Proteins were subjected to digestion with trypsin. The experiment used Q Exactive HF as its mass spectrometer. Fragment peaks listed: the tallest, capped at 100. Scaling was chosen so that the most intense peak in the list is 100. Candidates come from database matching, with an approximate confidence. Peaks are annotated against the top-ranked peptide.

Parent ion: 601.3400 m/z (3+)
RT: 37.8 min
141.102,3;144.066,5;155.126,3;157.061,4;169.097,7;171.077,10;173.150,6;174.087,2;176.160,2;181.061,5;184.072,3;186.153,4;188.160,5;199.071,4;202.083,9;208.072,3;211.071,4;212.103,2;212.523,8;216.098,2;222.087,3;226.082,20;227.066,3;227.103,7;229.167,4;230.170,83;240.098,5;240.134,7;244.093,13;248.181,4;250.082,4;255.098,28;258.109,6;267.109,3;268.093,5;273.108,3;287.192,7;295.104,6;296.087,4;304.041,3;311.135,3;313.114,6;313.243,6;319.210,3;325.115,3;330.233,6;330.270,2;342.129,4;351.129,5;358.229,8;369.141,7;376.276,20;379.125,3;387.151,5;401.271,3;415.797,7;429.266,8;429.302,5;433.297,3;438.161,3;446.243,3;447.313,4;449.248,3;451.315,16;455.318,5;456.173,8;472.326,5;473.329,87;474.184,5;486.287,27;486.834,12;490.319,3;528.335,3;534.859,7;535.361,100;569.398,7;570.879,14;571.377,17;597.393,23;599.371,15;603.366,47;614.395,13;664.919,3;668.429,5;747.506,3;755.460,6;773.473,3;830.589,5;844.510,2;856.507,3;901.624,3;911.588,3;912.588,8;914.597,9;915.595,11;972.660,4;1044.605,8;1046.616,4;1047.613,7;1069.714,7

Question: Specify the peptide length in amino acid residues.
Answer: 13 residues.

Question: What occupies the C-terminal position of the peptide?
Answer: Lysine (K).

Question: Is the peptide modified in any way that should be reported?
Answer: Yes, acetylation on the N-terminus, a TMT 6/10/11-plex tag on K11 and a TMT 6/10/11-plex tag on K13.

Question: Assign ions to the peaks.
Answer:
  144.066 b1
  230.170 tag ion
  240.134 int(APA)
  255.098 b2-H2O
  273.108 b2
  369.141 b3-H2O
  376.276 y1
  387.151 b3
  415.797 y3++
  451.315 y4++
  455.318 y2-H2O
  456.173 b4-H2O
  473.329 y2
  474.184 b4
  486.834 y5++
  535.361 y6++
  570.879 y7++
  571.377 y7++ isotope
  597.393 int(PAAK[+229.1629])
  614.395 y8++
  664.919 y9++
  830.589 y3
  901.624 y4
  972.660 y5
  1069.714 y6

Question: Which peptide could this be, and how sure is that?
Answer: [+42.0106]-TENSTSAPAAK[+229.1629]PK[+229.1629]
Probability correct: 99%

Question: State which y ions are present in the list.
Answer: y1, y2, y3, y4, y5, y6, y7, y8 and y9.